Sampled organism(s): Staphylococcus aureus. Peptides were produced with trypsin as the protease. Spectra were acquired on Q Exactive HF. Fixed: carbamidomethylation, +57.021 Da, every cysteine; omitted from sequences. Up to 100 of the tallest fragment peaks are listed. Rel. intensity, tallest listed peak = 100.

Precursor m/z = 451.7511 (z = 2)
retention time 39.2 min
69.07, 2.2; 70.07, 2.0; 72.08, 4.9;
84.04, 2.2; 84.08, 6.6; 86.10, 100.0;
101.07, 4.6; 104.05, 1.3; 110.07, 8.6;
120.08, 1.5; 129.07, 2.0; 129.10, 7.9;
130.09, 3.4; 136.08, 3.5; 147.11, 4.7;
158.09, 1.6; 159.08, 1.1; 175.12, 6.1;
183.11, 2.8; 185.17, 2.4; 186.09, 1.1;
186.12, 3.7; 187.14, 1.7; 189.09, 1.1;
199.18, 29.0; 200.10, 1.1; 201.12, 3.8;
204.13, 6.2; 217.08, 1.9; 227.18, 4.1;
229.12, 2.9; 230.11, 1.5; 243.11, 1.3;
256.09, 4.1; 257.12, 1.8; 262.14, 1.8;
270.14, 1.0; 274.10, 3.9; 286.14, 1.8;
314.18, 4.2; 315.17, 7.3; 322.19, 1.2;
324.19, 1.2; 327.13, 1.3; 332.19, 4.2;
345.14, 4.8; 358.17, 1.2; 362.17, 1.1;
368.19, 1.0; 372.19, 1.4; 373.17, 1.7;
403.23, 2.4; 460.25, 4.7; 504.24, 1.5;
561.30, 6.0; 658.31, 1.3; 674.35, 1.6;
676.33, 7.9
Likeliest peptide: LLDTGAQGK
Probability correct: 0.99
Modified residues: none | Theoretical neutral mass: 901.4869 Da | Mass error: +0.8 ppm | Matched intensity: 82% | Cleavages seen: 7 of 8 | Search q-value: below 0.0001 | Protein's organism: Staphylococcus aureus | Measured neutral mass: 901.488 Da
Explained peaks:
* 147.11 = y1
* 204.13 = y2
* 332.19 = y3
* 403.23 = y4
* 460.25 = y5
* 561.30 = y6
* 676.33 = y7
* 227.18 = b2
* 129.10 = y1-H2O
* 130.09 = y1-NH3
* 186.12 = y2-H2O
* 314.18 = y3-H2O
* 315.17 = y3-NH3
* 658.31 = y7-H2O
* 324.19 = b3-H2O
* 199.18 = a2
* 129.07 = GA internal
* 158.09 = QG-CO internal
* 159.08 = TG internal
* 186.09 = QG internal
* 189.09 = DT-CO internal
* 200.10 = AQ internal
* 201.12 = LD-CO internal
* 217.08 = DT internal
* 229.12 = LD internal
* 230.11 = TGA internal
* 256.09 = DTG-H2O internal
* 257.12 = GAQ internal
* 274.10 = DTG internal
* 345.14 = DTGA internal
* 358.17 = TGAQ internal
* 84.04 = Imm-Q-NH3
* 84.08 = Imm-K-NH3
* 86.10 = Imm-L/I
* 101.07 = Imm-Q